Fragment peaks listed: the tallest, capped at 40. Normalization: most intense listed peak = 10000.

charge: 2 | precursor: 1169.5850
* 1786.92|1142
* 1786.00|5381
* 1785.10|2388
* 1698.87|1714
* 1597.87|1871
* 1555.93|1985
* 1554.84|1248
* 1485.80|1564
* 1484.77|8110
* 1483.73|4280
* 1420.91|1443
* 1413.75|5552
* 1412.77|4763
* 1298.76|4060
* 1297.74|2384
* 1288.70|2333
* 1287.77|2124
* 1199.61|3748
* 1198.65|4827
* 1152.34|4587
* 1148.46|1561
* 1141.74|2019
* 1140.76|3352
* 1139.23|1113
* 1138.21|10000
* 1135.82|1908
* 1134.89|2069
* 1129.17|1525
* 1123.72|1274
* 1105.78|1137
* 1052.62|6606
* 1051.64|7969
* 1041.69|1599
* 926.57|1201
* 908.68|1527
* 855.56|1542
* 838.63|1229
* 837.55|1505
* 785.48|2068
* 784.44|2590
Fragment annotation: 784.44 is y6 | 837.55 is b8-H2O | 855.56 is b8 | 908.68 is b9-H2O | 926.57 is b9 | 1041.69 is b10 | 1051.64 is y9 | 1052.62 is y9+i | 1123.72 is b11-NH3 | 1140.76 is b11 | 1141.74 is b11+i | 1198.65 is y10 | 1199.61 is y10+i | 1287.77 is b12 | 1297.74 is y11 | 1412.77 is y12 | 1483.73 is y13 | 1554.84 is b15 | 1785.10 is y16
Match: TPQNISTLADVM(+15.99)PAVFDEFVK (90%)
Modified residues: oxidation on M12
Chemical formula: C105H164N24O34S
Theoretical neutral mass: 2337.1562 Da
Mass error: -0.3 ppm
Intensity explained: 48%
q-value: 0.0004
Residues whose order the peaks leave open: T1-I5, S6-L8, P13-V15, F16-K21

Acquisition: The analysed material came from Clostridioides difficile 630. Sample conditions: strain: 630Δerm; material: cells; extract: cytosolic protein fraction; medium: brain heart infusion (BHI) complex medium; time: early stationary phase; internal standard: 15N-labelled cells grown on 15N-CDCM. The digestion used trypsin. Instrument: LTQ Orbitrap Velos, CID. MS2 resolution: low (0.5 m/z tolerance).